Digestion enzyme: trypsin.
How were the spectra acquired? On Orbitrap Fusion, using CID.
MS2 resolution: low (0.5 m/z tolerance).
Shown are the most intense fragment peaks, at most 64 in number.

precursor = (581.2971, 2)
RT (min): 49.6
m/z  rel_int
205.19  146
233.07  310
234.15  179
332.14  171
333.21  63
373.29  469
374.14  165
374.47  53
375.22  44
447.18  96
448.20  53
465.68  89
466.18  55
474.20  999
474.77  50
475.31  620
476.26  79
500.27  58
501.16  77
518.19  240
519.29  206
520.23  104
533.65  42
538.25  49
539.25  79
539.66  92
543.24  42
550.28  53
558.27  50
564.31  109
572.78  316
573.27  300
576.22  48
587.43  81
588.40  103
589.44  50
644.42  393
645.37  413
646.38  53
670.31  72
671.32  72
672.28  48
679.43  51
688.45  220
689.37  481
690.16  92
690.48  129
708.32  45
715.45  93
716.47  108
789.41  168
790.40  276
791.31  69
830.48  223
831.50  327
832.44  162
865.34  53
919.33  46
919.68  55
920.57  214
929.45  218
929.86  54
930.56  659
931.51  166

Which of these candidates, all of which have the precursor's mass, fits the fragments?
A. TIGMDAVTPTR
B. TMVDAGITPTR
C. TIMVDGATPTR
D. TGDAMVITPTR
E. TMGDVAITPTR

Choose B, TMVDAGITPTR. b and y ions that find a matching peak: 8 for A, 14 for B, 4 for C, 6 for D and 8 for E.

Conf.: 99%
Fragment assignments: 205.19 is a2, 233.07 is b2, 332.14 is b3, 373.29 is y3, 374.14 is y3 iso1, 447.18 is b4, 474.20 is y4, 500.27 is b5-H2O, 518.19 is b5, 572.78 is prec-H2O++, 573.27 is prec-NH3++, 587.43 is y5, 644.42 is y6, 670.31 is b7-H2O, 688.45 is b7, 715.45 is y7, 789.41 is b8, 830.48 is y8, 929.45 is y9